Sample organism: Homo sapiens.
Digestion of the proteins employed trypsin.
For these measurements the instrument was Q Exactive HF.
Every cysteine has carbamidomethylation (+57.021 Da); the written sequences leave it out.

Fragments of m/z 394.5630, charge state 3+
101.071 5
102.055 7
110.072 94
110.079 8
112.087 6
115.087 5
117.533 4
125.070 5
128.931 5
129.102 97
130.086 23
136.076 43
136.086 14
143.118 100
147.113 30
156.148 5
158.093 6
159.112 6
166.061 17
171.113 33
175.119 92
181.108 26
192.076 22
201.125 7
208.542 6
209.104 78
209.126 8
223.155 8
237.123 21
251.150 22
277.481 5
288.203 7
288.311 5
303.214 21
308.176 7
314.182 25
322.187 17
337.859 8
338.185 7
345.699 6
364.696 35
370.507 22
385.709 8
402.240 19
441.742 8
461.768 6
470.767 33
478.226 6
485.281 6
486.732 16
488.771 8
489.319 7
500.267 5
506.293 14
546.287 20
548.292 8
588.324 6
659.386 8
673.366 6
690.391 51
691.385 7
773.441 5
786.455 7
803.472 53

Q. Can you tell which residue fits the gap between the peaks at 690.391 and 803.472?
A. gap=113.081; residue=leucine or isoleucine (L/I); residue mass=113.084

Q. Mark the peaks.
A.
110.072	imm H
112.087	imm R-17
143.118	a2
158.093	y1-17
171.113	b2
175.119	y1
181.108	AH-28 internal
201.125	LS internal
209.104	AH internal
223.155	HL-28 internal
251.150	HL internal
303.214	y2
314.182	y8^3+
322.187	AHL internal
337.859	y9^3+
338.185	b7-18^2+
345.699	y6^2+
402.240	y7^2+
461.768	y8-18^2+
470.767	y8^2+
489.319	y4
506.293	y9^2+
673.366	y6-17
690.391	y6
786.455	y7-17
803.472	y7

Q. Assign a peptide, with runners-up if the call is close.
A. AVAHLSNSVKR
Probability correct: 99%